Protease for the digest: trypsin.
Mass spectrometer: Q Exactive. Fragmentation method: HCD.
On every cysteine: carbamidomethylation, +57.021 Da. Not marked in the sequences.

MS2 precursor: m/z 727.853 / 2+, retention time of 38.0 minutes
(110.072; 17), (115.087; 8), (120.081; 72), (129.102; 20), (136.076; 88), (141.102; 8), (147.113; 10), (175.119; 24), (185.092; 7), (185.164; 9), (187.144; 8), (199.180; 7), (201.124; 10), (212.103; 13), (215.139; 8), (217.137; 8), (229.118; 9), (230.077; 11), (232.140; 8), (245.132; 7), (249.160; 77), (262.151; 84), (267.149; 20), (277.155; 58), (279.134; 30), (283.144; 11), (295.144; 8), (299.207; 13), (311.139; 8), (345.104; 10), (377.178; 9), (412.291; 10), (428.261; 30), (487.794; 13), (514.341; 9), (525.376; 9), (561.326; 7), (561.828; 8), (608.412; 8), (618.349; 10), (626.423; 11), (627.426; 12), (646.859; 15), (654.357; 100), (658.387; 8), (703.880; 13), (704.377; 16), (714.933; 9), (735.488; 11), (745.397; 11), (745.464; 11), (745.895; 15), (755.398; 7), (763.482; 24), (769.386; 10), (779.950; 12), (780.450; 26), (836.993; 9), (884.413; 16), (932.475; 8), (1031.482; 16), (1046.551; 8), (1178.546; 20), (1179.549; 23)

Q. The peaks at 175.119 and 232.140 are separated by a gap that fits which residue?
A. It works out to 57.021, which fits glycine (G) (residue mass 57.021).

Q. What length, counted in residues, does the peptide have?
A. The peptide has 12 residues.

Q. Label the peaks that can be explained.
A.
imm. F	120.081
imm. Y	136.076
y1	175.119
y2	232.140
a2	249.160
internal-FF-28	267.149
b2	277.155
internal-YF-28	283.144
internal-FF	295.144
internal-YF	311.139
y4	428.261
y6	654.357
y7	769.386
y8	884.413
y9	1031.482
y10	1178.546
y10 13C	1179.549

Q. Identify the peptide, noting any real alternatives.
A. IYFFDDPEPVGR [confident, 99%]

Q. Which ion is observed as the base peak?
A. The peak at m/z 654.357 is assigned to y6, which represents the last 6 residues (PEPVGR), charge 1+.

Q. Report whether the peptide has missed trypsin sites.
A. Zero.

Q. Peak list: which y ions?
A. y1, y2, y4, y6, y7, y8, y9 and y10.